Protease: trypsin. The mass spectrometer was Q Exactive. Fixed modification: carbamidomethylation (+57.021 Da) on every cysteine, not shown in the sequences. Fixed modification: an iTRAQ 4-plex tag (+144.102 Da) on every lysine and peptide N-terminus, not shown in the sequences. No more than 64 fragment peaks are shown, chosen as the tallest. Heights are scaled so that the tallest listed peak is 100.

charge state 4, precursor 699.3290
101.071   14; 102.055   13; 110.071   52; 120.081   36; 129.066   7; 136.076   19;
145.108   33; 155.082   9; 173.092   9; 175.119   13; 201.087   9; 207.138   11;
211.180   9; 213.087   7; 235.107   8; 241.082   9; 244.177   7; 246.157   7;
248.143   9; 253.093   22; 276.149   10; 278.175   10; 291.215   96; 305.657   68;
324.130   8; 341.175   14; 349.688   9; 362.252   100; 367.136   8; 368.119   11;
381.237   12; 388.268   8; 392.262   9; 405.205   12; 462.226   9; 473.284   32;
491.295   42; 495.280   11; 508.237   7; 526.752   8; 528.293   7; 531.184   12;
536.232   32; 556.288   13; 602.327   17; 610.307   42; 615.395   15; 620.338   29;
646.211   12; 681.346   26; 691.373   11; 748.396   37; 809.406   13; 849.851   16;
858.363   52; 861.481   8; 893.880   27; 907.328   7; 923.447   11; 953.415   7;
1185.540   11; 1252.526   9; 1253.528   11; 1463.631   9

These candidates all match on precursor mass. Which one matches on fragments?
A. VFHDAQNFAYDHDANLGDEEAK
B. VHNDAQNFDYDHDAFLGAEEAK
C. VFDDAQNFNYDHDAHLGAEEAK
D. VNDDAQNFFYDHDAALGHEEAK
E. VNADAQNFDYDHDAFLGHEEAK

B fits best. Matching the b and y ions to the spectrum gives 6 for A, 23 for B, 9 for C, 6 for D and 6 for E.

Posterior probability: 0.99
Marked peaks: 291.215 y1, 362.252 y2, 491.295 y3, 620.338 y4, 691.373 y5, 748.396 y6, 861.481 y7, 244.177 b1, 381.237 b2, 495.280 b3, 248.143 b3^2+, 610.307 b4, 305.657 b4^2+, 681.346 b5, 341.175 b5^2+, 809.406 b6, 405.205 b6^2+, 923.447 b7, 462.226 b7^2+, 1185.540 b9, 1463.631 b11, 858.363 b13^2+, 893.880 b14^2+, 473.284 y3-H2O, 602.327 y4-H2O, 526.752 b8-H2O^2+, 849.851 b13-NH3^2+, 129.066 int. GA, 173.092 int. AE-CO, 201.087 int. AE, 253.093 int. DH, 324.130 int. HDA, 367.136 int. HND, 368.119 int. DHD, 531.184 int. DYDH, 101.071 immonium Q, 102.055 immonium E, 110.071 immonium H, 120.081 immonium F, 136.076 immonium Y, 145.108 tag ion